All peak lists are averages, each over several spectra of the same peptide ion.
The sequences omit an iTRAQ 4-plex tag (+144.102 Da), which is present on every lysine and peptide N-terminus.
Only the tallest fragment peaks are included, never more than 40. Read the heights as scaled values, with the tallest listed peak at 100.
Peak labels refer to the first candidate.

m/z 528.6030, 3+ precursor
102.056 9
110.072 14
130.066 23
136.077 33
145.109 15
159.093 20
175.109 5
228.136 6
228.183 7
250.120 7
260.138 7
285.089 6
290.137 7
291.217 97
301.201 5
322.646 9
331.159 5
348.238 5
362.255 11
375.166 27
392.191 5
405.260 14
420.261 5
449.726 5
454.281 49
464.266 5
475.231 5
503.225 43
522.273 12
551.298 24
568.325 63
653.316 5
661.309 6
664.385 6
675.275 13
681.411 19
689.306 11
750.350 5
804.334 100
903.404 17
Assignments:
m/z 804.334: b(5)+
m/z 291.217: y(1)+
m/z 568.325: y(3)+
m/z 454.281: y(2)+
m/z 503.225: b(3)+
m/z 136.077: imm Y
m/z 375.166: b(2)+
m/z 551.298: y(3)-NH3+
m/z 159.093: imm W
m/z 681.411: y(4)+
m/z 903.404: b(6)+
m/z 145.109: cleaved tag
m/z 689.306: b(4)+
m/z 260.138: b(1)+
m/z 664.385: y(4)-NH3+
m/z 661.309: a(4)+
m/z 228.136: int. IN
m/z 475.231: a(3)+
Possible peptides:
1) DDQWDVINYK (0.99)
Chemical formula: C66[13C]6H106N16[15N]2O22 | Calculated mass: 1582.7871 Da | Intensity explained: 75% | Bond coverage: 9 of 9 | Residues the ladder does not order: none

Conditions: Sample from Plasmodium falciparum. How were the ions fragmented? By HCD.